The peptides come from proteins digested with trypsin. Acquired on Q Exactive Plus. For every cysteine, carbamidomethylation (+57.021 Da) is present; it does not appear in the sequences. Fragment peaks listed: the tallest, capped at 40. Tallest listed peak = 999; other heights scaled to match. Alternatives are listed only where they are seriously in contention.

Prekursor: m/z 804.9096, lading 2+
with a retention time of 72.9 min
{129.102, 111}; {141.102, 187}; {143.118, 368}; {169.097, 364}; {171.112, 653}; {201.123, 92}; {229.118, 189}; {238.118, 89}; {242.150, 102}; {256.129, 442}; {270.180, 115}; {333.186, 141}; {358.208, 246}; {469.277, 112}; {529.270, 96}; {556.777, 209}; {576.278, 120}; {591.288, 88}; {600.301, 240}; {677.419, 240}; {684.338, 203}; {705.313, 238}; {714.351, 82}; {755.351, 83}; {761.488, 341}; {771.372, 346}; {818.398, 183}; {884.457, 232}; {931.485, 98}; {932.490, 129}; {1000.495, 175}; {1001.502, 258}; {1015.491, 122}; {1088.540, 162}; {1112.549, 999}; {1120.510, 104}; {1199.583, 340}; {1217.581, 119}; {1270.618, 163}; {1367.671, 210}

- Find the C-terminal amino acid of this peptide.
  The residue is lysine (K).

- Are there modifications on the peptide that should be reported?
  Modifications to report: none.

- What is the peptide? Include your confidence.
  GIAPASPMLGNAGNPNK
Match confidence: 99%

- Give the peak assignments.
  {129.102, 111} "y1-H2O"; {141.102, 187} "internal-AP-CO"; {143.118, 368} "a2"; {169.097, 364} "internal-AP"; {171.112, 653} "b2"; {201.123, 92} "unassigned"; {229.118, 189} "unassigned"; {238.118, 89} "internal-PAS-H2O"; {242.150, 102} "b3"; {256.129, 442} "internal-PAS"; {270.180, 115} "unassigned"; {333.186, 141} "unassigned"; {358.208, 246} "y3"; {469.277, 112} "unassigned"; {529.270, 96} "y5"; {556.777, 209} "y11++"; {576.278, 120} "unassigned"; {591.288, 88} "y12-H2O++"; {600.301, 240} "unassigned"; {677.419, 240} "unassigned"; {684.338, 203} "y14++"; {705.313, 238} "unassigned"; {714.351, 82} "y7"; {755.351, 83} "unassigned"; {761.488, 341} "unassigned"; {771.372, 346} "y8"; {818.398, 183} "unassigned"; {884.457, 232} "y9"; {931.485, 98} "unassigned"; {932.490, 129} "unassigned"; {1000.495, 175} "unassigned"; {1001.502, 258} "unassigned"; {1015.491, 122} "y10"; {1088.540, 162} "unassigned"; {1112.549, 999} "y11"; {1120.510, 104} "unassigned"; {1199.583, 340} "y12"; {1217.581, 119} "unassigned"; {1270.618, 163} "y13"; {1367.671, 210} "y14"